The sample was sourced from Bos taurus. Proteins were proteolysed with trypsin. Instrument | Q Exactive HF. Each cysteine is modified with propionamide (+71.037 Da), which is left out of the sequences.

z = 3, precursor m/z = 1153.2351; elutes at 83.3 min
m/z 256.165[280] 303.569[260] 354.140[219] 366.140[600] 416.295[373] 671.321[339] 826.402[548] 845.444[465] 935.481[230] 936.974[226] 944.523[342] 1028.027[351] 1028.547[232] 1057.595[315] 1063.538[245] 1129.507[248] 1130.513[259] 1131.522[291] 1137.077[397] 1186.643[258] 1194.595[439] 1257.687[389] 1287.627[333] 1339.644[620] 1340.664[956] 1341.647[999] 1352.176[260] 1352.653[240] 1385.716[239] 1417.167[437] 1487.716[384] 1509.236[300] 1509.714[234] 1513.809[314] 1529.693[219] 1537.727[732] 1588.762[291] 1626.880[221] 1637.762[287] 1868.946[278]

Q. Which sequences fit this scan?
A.
* AIAQGGQEEWDFAWNQLQQAELVNEADKLR - 99%

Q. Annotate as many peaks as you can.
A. 256.17 (b3), 416.30 (y3), 845.44 (y7), 944.52 (y8), 1028.03 (y17²⁺), 1057.60 (y9), 1063.54 (y18²⁺), 1137.08 (y19²⁺), 1186.64 (y10), 1194.60 (y20²⁺), 1257.69 (y11), 1287.63 (y21²⁺), 1352.18 (y22²⁺), 1385.72 (y12), 1509.24 (y25²⁺), 1513.81 (y13), 1537.73 (y26²⁺), 1626.88 (y14), 1868.95 (y16)

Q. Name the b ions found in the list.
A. b3.

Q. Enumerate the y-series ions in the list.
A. y3, y7, y8, y9, y10, y11, y12, y13, y14, y16, y17, y18, y19, y20, y21, y22, y25 and y26.